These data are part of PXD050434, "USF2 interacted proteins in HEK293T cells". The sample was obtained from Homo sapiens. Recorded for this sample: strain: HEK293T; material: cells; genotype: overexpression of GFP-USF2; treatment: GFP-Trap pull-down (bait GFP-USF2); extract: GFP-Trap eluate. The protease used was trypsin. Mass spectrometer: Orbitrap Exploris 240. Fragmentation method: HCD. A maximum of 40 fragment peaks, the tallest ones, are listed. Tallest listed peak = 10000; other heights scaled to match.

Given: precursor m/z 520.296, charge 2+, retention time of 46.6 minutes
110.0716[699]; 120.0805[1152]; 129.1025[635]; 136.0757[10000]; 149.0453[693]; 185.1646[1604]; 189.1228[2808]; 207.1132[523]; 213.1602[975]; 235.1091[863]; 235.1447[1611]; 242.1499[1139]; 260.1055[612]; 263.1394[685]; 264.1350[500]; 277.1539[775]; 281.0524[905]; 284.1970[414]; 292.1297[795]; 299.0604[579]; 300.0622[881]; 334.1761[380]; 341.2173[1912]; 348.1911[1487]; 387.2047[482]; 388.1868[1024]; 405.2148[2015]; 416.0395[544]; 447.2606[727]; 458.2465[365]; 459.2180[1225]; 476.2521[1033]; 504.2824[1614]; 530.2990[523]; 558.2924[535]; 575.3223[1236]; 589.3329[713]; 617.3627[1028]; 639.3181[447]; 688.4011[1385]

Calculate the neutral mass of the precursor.
Subtract 1.00728 from the m/z and multiply the result by 2: 1038.577 Da.

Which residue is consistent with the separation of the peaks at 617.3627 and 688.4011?
Spacing 71.0384 -> alanine (A), residue mass 71.0371.

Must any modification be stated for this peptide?
No reportable modification.

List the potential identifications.
VIQYLAYVA
Probability: 99%

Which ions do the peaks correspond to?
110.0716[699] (?); 120.0805[1152] (?); 129.1025[635] (?); 136.0757[10000] (Imm-Y); 149.0453[693] (?); 185.1646[1604] (a2); 189.1228[2808] (y2); 207.1132[523] (AY-CO internal); 213.1602[975] (b2); 235.1091[863] (AY internal); 235.1447[1611] (YV-CO internal); 242.1499[1139] (IQ internal); 260.1055[612] (?); 263.1394[685] (YV internal); 264.1350[500] (QY-CO internal); 277.1539[775] (YL internal); 281.0524[905] (?); 284.1970[414] (?); 292.1297[795] (QY internal); 299.0604[579] (?); 300.0622[881] (?); 334.1761[380] (y3-H2O); 341.2173[1912] (b3); 348.1911[1487] (YLA internal); 387.2047[482] (?); 388.1868[1024] (?); 405.2148[2015] (y4-H2O); 416.0395[544] (?); 447.2606[727] (LAYV internal); 458.2465[365] (?); 459.2180[1225] (?); 476.2521[1033] (QYLA internal); 504.2824[1614] (b4); 530.2990[523] (?); 558.2924[535] (?); 575.3223[1236] (?); 589.3329[713] (?); 617.3627[1028] (b5); 639.3181[447] (?); 688.4011[1385] (b6)

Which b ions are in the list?
b2, b3, b4, b5 and b6.